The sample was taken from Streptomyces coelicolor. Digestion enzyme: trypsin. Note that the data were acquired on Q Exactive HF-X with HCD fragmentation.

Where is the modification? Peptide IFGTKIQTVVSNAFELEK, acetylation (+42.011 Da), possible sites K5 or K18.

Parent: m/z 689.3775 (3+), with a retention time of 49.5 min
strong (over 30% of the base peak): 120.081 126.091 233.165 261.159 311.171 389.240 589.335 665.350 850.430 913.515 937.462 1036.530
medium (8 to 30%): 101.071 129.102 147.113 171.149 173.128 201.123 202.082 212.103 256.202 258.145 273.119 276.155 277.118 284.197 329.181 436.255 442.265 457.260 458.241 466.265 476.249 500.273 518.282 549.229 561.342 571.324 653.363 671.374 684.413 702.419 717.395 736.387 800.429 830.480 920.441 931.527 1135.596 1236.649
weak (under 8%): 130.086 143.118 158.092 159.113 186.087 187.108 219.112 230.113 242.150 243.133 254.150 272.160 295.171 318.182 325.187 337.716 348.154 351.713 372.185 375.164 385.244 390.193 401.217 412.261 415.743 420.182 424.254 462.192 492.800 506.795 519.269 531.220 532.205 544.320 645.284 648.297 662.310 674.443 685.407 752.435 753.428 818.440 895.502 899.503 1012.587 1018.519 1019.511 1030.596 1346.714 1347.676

Fits K5, not K18: y5 at 665.350, y8 at 937.462 and y9 at 1036.530. The modification is placed on K5, which gives IFGTK[+42.0106]IQTVVSNAFELEK.

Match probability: 99%
Matched peaks:
immonium Q 101.071
immonium F 120.081
immonium K(ac)-NH3 126.091
y1-H2O 129.102
y1-NH3 130.086
immonium K(ac) 143.118
y1 147.113
int(NA-CO) 158.092
int(VS-CO) 159.113
int(TV-CO) 173.128
int(NA) 186.087
int(VS) 187.108
int(TV) 201.123
int(SN) 202.082
int(QT-H2O) 212.103
int(AF) 219.112
int(QT) 230.113
a2 233.165
int(IQ) 242.150
int(EL) 243.133
int(TK[+42.0106]-H2O) 254.150
int(K[+42.0106]I-CO) 256.202
y2-H2O 258.145
b2 261.159
int(TK[+42.0106]) 272.160
int(SNA) 273.119
y2 276.155
int(FE) 277.118
int(K[+42.0106]I) 284.197
b5(2+) 295.171
int(GTK[+42.0106]-H2O) 311.171
b3 318.182
int(GTK[+42.0106]) 329.181
int(AFE) 348.154
b6(2+) 351.713
int(VSNA) 372.185
int(TK[+42.0106]I) 385.244
y3 389.240
b4-H2O 401.217
b7(2+) 415.743
int(GTK[+42.0106]I) 442.265
b8-H2O(2+) 457.260
b8(2+) 466.265
int(FGTK[+42.0106]) 476.249
y4-H2O 500.273
b9-H2O(2+) 506.795
y4 518.282
a5 561.342
b5-H2O 571.324
b5 589.335
y5 665.350
b6-H2O 684.413
b6 702.419
y6 736.387
b7 830.480
y7 850.430
b8-H2O 913.515
y8-NH3 920.441
b8 931.527
y8 937.462
b9-H2O 1012.587
y9-H2O 1018.519
y9-NH3 1019.511
b9 1030.596
y9 1036.530
y10 1135.596
y11 1236.649
y12-NH3 1347.676